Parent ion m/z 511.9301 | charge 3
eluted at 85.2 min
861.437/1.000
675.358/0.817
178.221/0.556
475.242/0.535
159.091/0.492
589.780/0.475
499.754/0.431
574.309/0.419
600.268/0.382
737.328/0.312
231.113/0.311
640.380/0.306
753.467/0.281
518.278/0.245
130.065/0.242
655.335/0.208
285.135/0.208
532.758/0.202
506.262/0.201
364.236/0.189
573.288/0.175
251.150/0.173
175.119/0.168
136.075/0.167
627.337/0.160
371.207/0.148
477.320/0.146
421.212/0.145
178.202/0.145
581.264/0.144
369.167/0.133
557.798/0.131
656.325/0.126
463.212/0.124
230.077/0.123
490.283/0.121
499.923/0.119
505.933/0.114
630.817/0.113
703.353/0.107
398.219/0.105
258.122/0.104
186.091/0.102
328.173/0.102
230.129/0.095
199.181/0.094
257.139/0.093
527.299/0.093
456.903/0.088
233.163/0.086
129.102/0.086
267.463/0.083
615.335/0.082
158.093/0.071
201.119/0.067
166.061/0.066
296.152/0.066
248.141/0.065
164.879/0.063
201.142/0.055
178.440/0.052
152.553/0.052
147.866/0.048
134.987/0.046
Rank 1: QFLFHWTVNWR - confident
Formula: C76H100N20O15; Intensity explained: 49%; Backbone bonds with an ion: 8 of 10; Protein: Dol-P-Man:Man(5)GlcNAc(2)-PP-Dol alpha-1,3-mannosyltransferase (ALG3, Q92685); Neutral mass: 1532.768 Da; Order not fixed by the main ion series: F2-L3, N9-W10
Fragment annotation:
y1-17	158.09
immonium W	159.09
y1	175.12
a2	248.14
internal FH-28	257.14
b2-18	258.12
internal FH	285.14
b5-18^2	328.17
b3-18	371.21
internal LFH	398.22
b6-18^2	421.21
y3	475.24
y7^2	499.75
precursor-18^3	505.93
precursor-17^3	506.26
b4-18	518.28
y8^2	573.29
y4	574.31
b5-18	655.34
b5-17	656.33
y5	675.36
y10^2	703.35
y6	861.44
Another precursor seems to contribute: LHLIYLINDVLHHC(cam)QR, charge 4, m/z 511.78; its peaks: b2 251.15, b3 364.24, y3 463.21, b4 477.32, y4 600.27, b5 640.38, y5 737.33, b6 753.47

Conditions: Taxon: Homo sapiens. Sample conditions: strain: HEK293T; material: cells; genotype: mysterin RING finger mutant (H4014N) overexpression; extract: K-ε-GG ubiquitin remnant peptide enrichment. Digested with trypsin. The mass spectrometer used was Orbitrap Fusion Lumos, with HCD as the fragmentation method.